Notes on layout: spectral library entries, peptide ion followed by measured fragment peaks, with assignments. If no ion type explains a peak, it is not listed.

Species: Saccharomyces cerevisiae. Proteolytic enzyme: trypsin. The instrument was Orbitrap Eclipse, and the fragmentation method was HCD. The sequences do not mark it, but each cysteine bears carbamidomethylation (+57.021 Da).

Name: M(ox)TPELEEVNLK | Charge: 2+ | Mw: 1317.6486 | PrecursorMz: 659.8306
mz        rel_int   Annotation
-----------------------------
185.092   9         b2-CH4SO
221.094   24        a2
249.090   35        b2
473.306   8         y4
535.788   51        y9²⁺
650.824   25        precursor-H2O²⁺
731.392   15        y6
844.469   22        y7
973.508   14        y8
1070.569  100       y9
P(correct): 99%

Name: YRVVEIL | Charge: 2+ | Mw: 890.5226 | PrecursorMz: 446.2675
mz        rel_int   Annotation
-----------------------------
245.185   4         y2
303.143   4         b2-NH3
320.169   4         b2
419.240   4         b3
490.313   4         a4
518.307   10        b4
619.356   14        a5
647.349   100       b5
732.439   16        a6
760.434   23        b6
P(correct): 95%

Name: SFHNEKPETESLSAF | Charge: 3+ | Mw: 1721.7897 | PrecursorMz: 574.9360
mz        rel_int   Annotation
-----------------------------
159.076   5         int SA
166.086   100       y1
173.128   17        int SL-CO
201.123   6         int SL
207.113   6         a2
227.102   10        int PE
237.123   20        y2
310.140   8         int PET-H2O
328.151   6         int PET
372.167   11        b3
457.194   9         int PETE
486.212   7         b4
535.749   6         b9²⁺
544.226   5         int PETES
600.274   8         b10²⁺
615.255   16        b5
634.783   18        b11-H2O²⁺
643.789   22        b11²⁺
657.312   5         int PETESL
691.323   13        b12-H2O²⁺
700.330   7         b12²⁺
726.334   7         b6-NH3
734.843   25        b13-H2O²⁺
735.344   25        b13-NH3²⁺
743.352   6         b6
743.848   9         b13²⁺
744.348   11        b13²⁺ isotope
770.864   7         b14-NH3²⁺
779.370   5         b14²⁺
883.400   6         y8
P(correct): 99%

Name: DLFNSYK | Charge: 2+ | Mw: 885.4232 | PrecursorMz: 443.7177
mz        rel_int   Annotation
-----------------------------
201.123   100       a2
229.117   9         b2
262.117   12        int FN
310.176   12        y2
331.139   9         int FNS-H2O
349.149   9         int FNS
397.207   16        y3
494.226   7         y4-NH3
511.250   20        y4
640.307   5         y5-H2O
641.298   5         y5-NH3
658.318   63        y5
P(correct): 98%